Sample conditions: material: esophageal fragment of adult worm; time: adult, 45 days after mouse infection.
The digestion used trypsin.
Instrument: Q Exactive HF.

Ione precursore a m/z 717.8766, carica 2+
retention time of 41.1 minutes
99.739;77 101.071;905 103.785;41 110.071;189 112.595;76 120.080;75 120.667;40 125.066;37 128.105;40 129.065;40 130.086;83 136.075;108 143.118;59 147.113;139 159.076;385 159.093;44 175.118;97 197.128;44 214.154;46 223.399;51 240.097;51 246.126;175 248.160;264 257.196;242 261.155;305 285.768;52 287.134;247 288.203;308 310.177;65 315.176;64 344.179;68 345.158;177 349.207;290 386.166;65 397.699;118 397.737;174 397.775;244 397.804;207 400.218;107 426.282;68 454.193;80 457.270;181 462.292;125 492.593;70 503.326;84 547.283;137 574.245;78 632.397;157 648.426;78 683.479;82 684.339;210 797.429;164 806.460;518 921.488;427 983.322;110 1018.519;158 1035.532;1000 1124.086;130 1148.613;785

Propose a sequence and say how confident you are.
SAQLNDSSGLLTTK
Probability: 99%
Alternatives: none close

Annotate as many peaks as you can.
1035.532: y10
101.071: imm(Q)
1148.613: y11
806.460: y8
921.488: y9
159.076: b2
349.207: y3
248.160: y2
287.134: b3
632.397: y6
147.113: y1
462.292: y4
400.218: b4
130.086: y1-NH3

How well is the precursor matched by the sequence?
m/z (calc) = 717.8754; error = +1.7 ppm.

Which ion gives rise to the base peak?
Ion: y10. m/z: 1035.532. Corresponds to the last 10 residues (NDSSGLLTTK), charge 1+.